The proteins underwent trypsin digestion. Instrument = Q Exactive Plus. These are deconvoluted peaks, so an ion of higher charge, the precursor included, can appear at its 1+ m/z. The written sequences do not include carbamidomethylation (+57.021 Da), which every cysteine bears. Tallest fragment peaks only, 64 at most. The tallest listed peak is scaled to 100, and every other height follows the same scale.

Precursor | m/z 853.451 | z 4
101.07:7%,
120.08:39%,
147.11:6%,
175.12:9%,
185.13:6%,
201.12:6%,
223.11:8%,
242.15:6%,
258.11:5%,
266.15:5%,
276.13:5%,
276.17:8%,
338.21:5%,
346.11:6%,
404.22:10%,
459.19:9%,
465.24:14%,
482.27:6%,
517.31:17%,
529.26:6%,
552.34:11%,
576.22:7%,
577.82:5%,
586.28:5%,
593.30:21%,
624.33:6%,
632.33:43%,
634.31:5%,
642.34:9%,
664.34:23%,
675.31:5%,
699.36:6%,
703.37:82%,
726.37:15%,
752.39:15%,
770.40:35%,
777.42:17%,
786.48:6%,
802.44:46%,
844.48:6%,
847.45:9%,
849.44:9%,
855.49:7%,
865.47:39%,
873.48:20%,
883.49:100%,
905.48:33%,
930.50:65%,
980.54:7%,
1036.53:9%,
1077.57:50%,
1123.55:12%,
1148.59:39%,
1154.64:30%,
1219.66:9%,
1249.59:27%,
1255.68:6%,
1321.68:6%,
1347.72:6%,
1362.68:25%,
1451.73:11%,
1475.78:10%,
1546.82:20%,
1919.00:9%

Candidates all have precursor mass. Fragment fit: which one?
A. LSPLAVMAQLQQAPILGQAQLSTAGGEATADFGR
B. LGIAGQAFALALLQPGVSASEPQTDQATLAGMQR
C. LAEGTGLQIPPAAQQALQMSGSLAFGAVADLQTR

Option C, LAEGTGLQIPPAAQQALQMSGSLAFGAVADLQTR. Series b and y, matched ions: 2 for A, 2 for B and 21 for C.

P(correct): 99%
Annotation: 175.12 y1; 276.17 y2; 404.22 y3; 517.31 y4; 632.33 y5; 703.37 y6; 802.44 y7; 873.48 y8; 930.50 y9; 1077.57 y10; 185.13 b2; 529.26 b6; 642.34 b7; 770.40 b8; 883.49 b9; 980.54 b10; 1219.66 b13; 1347.72 b14; 1475.78 b15; 1546.82 b16; 1919.00 b19; 1123.55 y22-NH3 2+; 752.39 b8-H2O; 865.47 b9-H2O; 855.49 a9; 201.12 internal SL; 242.15 internal LQ; 258.11 internal AEG; 266.15 internal PPA; 276.13 internal AFG; 465.24 internal PPAAQ; 593.30 internal PPAAQQ; 101.07 immonium Q; 120.08 immonium F